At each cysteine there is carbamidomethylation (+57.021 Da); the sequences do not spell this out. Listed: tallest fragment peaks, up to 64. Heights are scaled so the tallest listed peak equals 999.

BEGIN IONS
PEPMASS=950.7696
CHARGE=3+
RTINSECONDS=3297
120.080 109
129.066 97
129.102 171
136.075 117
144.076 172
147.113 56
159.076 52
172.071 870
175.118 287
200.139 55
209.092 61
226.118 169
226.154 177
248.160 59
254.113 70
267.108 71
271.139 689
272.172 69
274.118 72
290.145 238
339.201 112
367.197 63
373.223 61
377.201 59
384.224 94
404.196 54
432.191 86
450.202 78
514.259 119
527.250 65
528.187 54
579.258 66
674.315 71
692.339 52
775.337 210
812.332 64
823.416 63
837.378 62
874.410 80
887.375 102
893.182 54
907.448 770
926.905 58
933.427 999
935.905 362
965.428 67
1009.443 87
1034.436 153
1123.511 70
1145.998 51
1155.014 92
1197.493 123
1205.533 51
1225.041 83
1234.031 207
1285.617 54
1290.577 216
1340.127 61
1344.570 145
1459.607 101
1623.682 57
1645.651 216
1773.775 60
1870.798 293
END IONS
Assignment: (carb)-QVIGTGSFFPKGEDFYCVTCHETK - 99%
Modified residues: carbamylation on the N-terminus | Calculated monoisotopic mass: 2849.2789 Da | Neutral mass: 2849.287 Da
Peak labels: y1 +K 147.113, y2 +T 248.160, y3 +E 377.201, y4 +H 514.259, y6 +TC 775.337, y7 +V 874.410, y8 +C 1034.436, y9 +Y 1197.493, y10 +F 1344.570, y11 +D 1459.607, y13 +GE 1645.651, y14 +K 1773.775, y14^2+ 887.375, y15 +P 1870.798, y15^2+ 935.905, y16^2+ +F 1009.443, y19^2+ +GSF 1155.014, y20^2+ +T 1205.533, y21^2+ +G 1234.031, y22^2+ +I 1290.577, y23^2+ +V 1340.127, b1 +(carb)-Q 172.071, b2 +V 271.139, b3 +I 384.224, y1-H2O 129.102, y15-H2O^2+ 926.905, y19-H2O^2+ 1145.998, y21-H2O^2+ 1225.041, b2-NH3 254.113, b3-NH3 367.197, a1 144.076, internal GT 159.076, internal PK 226.154, internal HE 267.108, internal FPK 373.223, internal TCHE 528.187, internal PKGEDF 674.315, Imm-F 120.080, Imm-Y 136.075

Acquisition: The biological material was derived from Homo sapiens. Digest: trypsin. The spectra were recorded with HCD fragmentation.